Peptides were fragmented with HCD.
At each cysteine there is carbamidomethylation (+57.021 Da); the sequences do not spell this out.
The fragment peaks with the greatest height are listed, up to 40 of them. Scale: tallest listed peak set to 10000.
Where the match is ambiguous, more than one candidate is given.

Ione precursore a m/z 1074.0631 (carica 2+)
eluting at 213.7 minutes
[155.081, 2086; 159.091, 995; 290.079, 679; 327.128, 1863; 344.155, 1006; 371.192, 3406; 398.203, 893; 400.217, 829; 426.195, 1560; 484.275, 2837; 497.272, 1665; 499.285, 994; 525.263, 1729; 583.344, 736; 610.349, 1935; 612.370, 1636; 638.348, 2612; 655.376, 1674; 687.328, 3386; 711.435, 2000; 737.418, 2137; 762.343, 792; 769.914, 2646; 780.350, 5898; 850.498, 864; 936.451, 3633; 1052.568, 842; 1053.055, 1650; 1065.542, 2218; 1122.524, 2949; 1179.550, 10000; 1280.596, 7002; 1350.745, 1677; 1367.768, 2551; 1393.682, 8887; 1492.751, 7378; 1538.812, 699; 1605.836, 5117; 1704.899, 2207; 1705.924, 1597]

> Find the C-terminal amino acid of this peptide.
T, that is, threonine.

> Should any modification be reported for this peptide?
Yes. Mods: carbamylation on the N-terminus.

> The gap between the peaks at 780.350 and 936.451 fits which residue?
Observed 156.101, residue mass 156.101, matched to arginine (R).

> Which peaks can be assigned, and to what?
ion	m/z
internal-PG	155.08
imm. W	159.09
b3-NH3+	327.13
b3+	344.16
internal-GDVV	371.19
b4-NH3+	426.20
b5-NH3+	525.26
b6-NH3+	638.35
b6+	655.38
b7-NH3+	737.42
y8-H2O+	762.34
y8+	780.35
b8-NH3+	850.50
y9+	936.45
precursor-NH3++	1065.54
y10+	1122.52
y11+	1179.55
y12+	1280.60
b12-NH3+	1350.75
b12+	1367.77
y13+	1393.68
y14+	1492.75
y15+	1605.84
y16+	1704.90

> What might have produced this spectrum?
(+43.01)-KGDVVIVLTGWRPGSGFTNT (very high, 99%)